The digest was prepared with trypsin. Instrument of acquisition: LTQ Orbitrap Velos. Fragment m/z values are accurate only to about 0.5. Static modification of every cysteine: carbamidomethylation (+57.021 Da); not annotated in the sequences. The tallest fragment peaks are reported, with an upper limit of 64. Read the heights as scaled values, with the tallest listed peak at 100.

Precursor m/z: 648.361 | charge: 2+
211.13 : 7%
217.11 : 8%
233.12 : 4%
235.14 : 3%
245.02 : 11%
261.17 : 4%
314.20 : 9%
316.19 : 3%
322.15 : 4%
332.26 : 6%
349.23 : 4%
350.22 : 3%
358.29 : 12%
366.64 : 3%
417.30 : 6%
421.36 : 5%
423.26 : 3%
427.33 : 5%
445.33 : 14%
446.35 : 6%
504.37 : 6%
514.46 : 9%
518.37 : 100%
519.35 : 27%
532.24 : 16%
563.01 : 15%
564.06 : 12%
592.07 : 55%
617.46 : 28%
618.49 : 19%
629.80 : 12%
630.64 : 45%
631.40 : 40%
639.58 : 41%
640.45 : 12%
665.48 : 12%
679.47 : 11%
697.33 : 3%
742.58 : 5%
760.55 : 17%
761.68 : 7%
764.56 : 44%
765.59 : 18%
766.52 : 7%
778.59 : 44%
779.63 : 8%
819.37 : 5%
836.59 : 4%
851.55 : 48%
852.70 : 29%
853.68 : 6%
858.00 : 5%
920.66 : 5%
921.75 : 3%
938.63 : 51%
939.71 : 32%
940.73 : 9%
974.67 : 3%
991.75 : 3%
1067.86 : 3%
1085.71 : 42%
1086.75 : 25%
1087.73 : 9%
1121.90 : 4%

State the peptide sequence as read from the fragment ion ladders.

In neutral form, the 2+ precursor at m/z 648.361 has a mass of 1294.707 Da.

For the y series, read from the C-terminus and start from water plus a proton (19.018):
y2 322.15: +303.13 = a gap that could be F + R, or M(+15.99) + R
y3 421.36: +99.21 = V
y4 518.37: +97.01 = P
y5 617.46: +99.09 = V
y6 764.56: +147.10 = F
y7 851.55: +86.99 = S
y8 938.63: +87.08 = S
y9 1085.71: +147.08 = F
From the final y ion to the full peptide (MH+): 210.00 = a gap that could be L/I + P

b ladder as read from the N-terminus, with a proton (1.007) as the base:
b2 211.13: +210.12 = a gap that could be L/I + P
b3 358.29: +147.16 = F
b4 445.33: +87.04 = S
b5 532.24: +86.91 = S
b6 679.47: +147.23 = F
b7 778.59: +99.12 = V
b9 974.67: +196.08 = a gap that could be P + V
Beyond the last b ion, up to the whole peptide (MH+, less water): 303.03 = a gap that could be F + R, or M(+15.99) + R

Reading, N- to C-terminus: [210.12 Da]FSSFVPV[303.13 Da] (unresolved stretches are given as masses).

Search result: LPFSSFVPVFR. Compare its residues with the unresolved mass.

LP accounts for the 210.12 gap (calc. 210.137).
FR accounts for the 303.13 gap (calc. 303.170).
Its calculated mass is 1294.707 Da, and the precursor gives 1294.707.

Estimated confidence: 0.99
Peak labels:
b2: 211.13
y2: 322.15
b3: 358.29
a4: 417.30
y3: 421.36
b4-H2O: 427.33
b4: 445.33
a5: 504.37
y4: 518.37
y4 iso1: 519.35
b5: 532.24
y10(2+): 592.07
y5: 617.46
precursor-H2O(2+): 639.58
b6: 679.47
b7-H2O: 760.55
b7-H2O iso1: 761.68
y6: 764.56
y6 iso1: 765.59
b7: 778.59
b7 iso1: 779.63
y7: 851.55
y7 iso1: 852.70
y8-H2O: 920.66
y8-H2O iso1: 921.75
y8: 938.63
y8 iso1: 939.71
b9: 974.67
y9: 1085.71
y9 iso1: 1086.75